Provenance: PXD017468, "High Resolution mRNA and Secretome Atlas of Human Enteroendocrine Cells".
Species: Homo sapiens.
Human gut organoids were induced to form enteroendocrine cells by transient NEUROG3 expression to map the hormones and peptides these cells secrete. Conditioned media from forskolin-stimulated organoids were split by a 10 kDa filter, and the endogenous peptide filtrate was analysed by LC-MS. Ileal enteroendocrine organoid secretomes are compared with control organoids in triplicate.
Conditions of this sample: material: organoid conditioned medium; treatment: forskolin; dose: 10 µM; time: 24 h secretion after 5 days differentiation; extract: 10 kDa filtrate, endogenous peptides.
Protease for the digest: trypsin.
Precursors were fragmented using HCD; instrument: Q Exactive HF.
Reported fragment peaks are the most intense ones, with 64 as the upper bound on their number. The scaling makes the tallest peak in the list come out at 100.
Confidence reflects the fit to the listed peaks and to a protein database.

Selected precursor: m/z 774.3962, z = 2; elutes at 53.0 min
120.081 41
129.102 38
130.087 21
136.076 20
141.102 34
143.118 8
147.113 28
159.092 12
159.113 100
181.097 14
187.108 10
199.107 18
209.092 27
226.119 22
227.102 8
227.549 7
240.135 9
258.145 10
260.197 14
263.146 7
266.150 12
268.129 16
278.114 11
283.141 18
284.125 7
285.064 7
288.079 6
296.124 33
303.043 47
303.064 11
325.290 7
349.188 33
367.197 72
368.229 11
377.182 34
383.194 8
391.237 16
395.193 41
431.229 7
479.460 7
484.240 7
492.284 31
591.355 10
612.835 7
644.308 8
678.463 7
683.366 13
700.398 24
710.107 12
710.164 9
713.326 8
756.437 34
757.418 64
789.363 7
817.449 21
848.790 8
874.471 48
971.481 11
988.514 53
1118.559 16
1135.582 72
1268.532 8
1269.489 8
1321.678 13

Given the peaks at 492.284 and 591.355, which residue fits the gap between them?
The match is valine (V): gap 99.071, residue mass 99.068.

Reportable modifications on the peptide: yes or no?
No modifications to list.

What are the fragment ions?
147.113 is y1, 260.197 is y2, 391.237 is y3, 492.284 is y4, 591.355 is y5, 817.449 is y7, 874.471 is y8, 988.514 is y9, 1135.582 is y10, 1321.678 is y12, 227.102 is b2, 129.102 is y1-H2O, 130.087 is y1-NH3, 971.481 is y9-NH3, 1118.559 is y10-NH3, 209.092 is b2-H2O, 296.124 is b3-H2O, 395.193 is b4-H2O, 713.326 is b7-H2O, 199.107 is a2, 284.125 is int. GPE, 383.194 is int. GPEV, 431.229 is int. PSVF, 120.081 is immonium F

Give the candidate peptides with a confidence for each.
EPSVFNGPEVTMLK
Certainty: 0.99
Other possibilities: none

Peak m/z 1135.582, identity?
m/z 1135.582: y10, the last 10 residues (FNGPEVTMLK), charge 1+.

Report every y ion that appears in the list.
y1, y2, y3, y4, y5, y7, y8, y9, y10 and y12.

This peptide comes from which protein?
Neutral alpha-glucosidase AB (GANAB, Q14697), residues 545 to 558.

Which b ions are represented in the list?
b2.